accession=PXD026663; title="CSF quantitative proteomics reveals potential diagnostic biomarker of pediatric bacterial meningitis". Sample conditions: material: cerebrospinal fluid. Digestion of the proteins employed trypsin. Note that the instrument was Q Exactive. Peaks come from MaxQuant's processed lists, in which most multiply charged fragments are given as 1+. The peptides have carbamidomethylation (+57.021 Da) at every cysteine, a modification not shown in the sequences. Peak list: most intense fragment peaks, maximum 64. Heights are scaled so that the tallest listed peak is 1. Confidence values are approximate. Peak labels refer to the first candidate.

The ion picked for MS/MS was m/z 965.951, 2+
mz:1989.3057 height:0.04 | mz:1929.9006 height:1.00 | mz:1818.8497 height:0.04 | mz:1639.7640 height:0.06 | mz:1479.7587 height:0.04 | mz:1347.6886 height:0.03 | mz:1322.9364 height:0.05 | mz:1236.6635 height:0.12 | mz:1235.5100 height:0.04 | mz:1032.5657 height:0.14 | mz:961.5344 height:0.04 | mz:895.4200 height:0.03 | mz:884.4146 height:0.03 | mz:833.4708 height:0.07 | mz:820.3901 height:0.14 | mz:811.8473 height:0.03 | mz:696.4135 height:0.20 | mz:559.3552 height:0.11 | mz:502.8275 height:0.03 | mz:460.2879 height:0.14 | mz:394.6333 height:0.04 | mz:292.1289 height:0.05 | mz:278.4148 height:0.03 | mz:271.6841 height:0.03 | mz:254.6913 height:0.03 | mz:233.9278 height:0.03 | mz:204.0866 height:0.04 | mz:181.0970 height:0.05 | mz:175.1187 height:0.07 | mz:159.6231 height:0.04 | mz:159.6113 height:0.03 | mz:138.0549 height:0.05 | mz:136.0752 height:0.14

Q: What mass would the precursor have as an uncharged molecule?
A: First m/z − 1.00728, then × 2: 1929.887 Da.

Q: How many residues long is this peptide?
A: Its length is 16 residues.

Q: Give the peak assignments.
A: y1 +R at 175.1187 | y4 +ATI at 460.2879 | y5 +V at 559.3552 | y6 +H at 696.4135 | y7 +H at 833.4708 | y8 +Q at 961.5344 | y9 +A at 1032.5657 | y11 +GF at 1236.6635 | y13 +NE at 1479.7587 | y14 +C at 1639.7640 | y14++ at 820.3901 | y15++ +Q at 884.4146 | b2 +YQ at 292.1289 | y12-H2O at 1347.6886 | immonium Y at 136.0752

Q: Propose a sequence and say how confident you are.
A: YQCNEGFAQHHVATIR [0.99]

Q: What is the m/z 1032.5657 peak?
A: The annotation at m/z 1032.5657 is y9, which stands for the last 9 residues (AQHHVATIR), charge 1+.

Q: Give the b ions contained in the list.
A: b2.

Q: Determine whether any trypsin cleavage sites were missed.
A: None present.